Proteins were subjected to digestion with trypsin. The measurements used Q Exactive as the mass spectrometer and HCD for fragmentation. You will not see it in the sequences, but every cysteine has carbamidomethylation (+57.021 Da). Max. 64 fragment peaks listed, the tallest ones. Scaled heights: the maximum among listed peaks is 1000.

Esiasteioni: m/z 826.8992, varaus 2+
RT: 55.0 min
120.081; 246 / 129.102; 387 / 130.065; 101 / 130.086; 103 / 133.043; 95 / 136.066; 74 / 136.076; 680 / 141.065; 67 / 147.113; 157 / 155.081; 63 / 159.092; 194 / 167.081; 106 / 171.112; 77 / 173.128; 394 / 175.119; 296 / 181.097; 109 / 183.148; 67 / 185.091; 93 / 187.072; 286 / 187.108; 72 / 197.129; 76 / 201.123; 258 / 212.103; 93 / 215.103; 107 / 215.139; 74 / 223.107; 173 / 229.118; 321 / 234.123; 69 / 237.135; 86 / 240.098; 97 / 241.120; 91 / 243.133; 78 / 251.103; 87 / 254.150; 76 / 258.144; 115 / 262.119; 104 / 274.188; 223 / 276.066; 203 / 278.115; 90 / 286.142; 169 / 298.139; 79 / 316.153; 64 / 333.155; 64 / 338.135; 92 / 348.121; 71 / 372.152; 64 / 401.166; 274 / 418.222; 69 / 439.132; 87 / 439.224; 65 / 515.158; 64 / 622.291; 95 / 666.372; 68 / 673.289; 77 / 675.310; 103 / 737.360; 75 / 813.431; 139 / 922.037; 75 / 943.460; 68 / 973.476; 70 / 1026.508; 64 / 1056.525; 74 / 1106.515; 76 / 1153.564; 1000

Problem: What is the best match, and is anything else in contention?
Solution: GEVDVPNEFNIYTR
Assignment confidence: confident

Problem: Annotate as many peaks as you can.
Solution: 1153.564 -> y9, 136.076 -> imm(Y), 175.119 -> y1, 187.072 -> b2, 401.166 -> b4, 120.081 -> imm(F), 286.142 -> b3, 813.431 -> y6, 258.144 -> a3, 1056.525 -> y8, 439.224 -> y3

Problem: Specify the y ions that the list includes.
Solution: y1, y3, y6, y8 and y9.

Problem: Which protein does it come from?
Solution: Filamin (RRG08_040573, A0AAE1DBN9), residues 524 to 537.